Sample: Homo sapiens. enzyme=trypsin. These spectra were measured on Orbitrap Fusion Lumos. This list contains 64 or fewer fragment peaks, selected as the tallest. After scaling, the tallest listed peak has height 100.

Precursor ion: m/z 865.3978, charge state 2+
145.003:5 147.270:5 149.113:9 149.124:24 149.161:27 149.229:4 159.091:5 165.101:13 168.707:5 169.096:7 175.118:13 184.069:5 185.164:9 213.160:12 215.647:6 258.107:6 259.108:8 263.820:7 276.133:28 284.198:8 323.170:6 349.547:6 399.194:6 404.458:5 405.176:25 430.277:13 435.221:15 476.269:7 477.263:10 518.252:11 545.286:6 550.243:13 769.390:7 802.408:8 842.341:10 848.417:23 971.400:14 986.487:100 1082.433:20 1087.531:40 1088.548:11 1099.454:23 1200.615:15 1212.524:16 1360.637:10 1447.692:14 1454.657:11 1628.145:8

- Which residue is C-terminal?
  Residue: lysine (K).

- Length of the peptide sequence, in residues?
  It has 15 residues.

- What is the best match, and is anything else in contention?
  FQELIQEYEDSGGSK, 99%

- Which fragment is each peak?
  259.108 [b2-17]; 276.133 [b2]; 405.176 [b3]; 435.221 [y5]; 518.252 [b4]; 550.243 [y6]; 842.341 [y8]; 971.400 [y9]; 1082.433 [y10-17]; 1099.454 [y10]; 1212.524 [y11]; 1454.657 [y13]

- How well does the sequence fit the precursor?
  Expected m/z 865.3994; deviation -1.9 ppm.

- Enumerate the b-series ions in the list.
  b2, b3 and b4.

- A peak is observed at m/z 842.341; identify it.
  The peak at m/z 842.341 is the ion y8, which here means the last 8 residues (YEDSGGSK), charge 1+.